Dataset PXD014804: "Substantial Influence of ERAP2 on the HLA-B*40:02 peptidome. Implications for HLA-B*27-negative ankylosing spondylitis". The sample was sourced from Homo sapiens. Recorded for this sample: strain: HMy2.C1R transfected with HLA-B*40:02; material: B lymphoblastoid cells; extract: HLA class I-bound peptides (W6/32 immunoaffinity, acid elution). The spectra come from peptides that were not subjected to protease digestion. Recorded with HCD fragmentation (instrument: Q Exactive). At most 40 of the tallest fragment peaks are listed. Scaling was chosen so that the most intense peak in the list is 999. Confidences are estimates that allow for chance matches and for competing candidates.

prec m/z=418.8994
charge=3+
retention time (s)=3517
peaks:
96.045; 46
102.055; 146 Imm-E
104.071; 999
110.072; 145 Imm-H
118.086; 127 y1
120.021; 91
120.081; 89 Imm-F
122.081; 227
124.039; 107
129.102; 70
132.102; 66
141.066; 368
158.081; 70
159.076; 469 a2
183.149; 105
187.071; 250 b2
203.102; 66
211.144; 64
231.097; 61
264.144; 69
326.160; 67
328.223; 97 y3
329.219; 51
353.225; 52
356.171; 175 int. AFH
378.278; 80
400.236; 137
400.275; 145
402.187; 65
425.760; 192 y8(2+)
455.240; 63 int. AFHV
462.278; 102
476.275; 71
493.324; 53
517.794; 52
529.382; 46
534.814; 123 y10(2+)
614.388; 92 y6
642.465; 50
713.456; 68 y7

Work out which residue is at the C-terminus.
Valine (V)

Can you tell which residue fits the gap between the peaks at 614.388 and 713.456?
Delta = 99.068; match: valine (V) (residue mass 99.068).

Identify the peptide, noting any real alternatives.
GEAFHVGKTPIV 0.99